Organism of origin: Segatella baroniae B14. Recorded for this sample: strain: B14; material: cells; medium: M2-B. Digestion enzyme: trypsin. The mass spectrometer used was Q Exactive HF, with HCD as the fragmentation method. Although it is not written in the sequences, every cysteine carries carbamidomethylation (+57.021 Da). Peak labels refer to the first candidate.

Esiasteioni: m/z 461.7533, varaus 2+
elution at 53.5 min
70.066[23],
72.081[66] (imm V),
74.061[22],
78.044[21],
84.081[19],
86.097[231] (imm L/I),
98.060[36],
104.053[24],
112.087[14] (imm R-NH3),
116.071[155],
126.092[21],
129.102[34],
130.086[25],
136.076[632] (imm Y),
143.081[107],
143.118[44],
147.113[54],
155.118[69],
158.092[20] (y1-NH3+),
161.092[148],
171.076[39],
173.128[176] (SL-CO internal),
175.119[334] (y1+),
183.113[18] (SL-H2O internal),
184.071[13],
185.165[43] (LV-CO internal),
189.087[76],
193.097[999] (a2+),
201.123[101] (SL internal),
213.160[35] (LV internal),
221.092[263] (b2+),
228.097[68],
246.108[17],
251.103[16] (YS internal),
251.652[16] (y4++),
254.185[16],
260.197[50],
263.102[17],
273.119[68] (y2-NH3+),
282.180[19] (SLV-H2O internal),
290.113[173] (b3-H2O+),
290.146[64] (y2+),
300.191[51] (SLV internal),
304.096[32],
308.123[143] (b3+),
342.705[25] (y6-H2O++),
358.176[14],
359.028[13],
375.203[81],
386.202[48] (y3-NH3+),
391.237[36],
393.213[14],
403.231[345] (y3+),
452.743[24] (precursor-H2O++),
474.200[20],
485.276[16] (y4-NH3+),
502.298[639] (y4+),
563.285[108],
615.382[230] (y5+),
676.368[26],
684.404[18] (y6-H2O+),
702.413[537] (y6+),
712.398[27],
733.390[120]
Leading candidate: GYSLVIDR
P(correct): 99%
Mods: none; Elemental formula: C41H67N11O13; Calculated monoisotopic mass: 921.4920 Da; Mass error: +0.1 ppm; Explained intensity: 77%; Source protein: Cationic outer membrane protein OmpH (ompH_2, D8DT45); Location: 136-143; Observed mass: 921.492 Da
Likely interfering peptide: STGIGDMLK, charge 2, m/z 461.24; its peaks: y1+ = 147.113; b2+ = 189.087; b3+ = 246.108; y2+ = 260.197; y3+ = 391.237; y5+ = 563.285; y6+ = 676.368; y7+ = 733.390